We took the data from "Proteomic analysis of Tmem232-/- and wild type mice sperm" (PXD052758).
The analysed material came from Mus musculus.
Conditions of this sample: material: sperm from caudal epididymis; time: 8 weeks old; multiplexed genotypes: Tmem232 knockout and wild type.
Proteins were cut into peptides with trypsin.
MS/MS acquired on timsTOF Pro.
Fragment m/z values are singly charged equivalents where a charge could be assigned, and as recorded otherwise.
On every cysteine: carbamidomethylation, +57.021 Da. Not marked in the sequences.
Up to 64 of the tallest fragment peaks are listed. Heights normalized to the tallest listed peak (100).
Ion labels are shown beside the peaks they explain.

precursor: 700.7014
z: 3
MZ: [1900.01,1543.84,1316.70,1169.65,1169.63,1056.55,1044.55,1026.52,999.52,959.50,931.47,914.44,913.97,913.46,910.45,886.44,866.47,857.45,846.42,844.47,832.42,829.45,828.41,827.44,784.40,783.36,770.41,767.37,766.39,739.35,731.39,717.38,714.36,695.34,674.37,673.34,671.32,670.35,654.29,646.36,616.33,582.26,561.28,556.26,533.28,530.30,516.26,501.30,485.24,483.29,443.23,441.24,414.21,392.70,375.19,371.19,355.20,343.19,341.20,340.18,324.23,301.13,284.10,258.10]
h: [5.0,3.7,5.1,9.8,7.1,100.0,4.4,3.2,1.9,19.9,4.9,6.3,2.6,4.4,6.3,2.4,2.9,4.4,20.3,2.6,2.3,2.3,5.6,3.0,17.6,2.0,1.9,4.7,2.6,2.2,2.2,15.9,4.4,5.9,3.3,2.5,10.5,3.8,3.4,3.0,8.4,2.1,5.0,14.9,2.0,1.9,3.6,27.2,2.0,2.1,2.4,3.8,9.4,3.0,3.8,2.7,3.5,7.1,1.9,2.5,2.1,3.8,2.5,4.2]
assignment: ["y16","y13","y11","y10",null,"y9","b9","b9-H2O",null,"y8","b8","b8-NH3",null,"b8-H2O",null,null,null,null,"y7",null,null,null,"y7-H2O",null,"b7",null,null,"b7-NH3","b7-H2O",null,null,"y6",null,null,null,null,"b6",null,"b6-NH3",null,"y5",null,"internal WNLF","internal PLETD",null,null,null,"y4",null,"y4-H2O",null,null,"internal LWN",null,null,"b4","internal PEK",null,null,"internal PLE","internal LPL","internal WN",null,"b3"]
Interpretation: AEGLWNLFLPLETDPEKK - very high, 99%
Modifications: none
Formula: C98H150N22O29
Matched intensity: 76%
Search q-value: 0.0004
Residues whose order the peaks leave open: A1-E2, P15-K18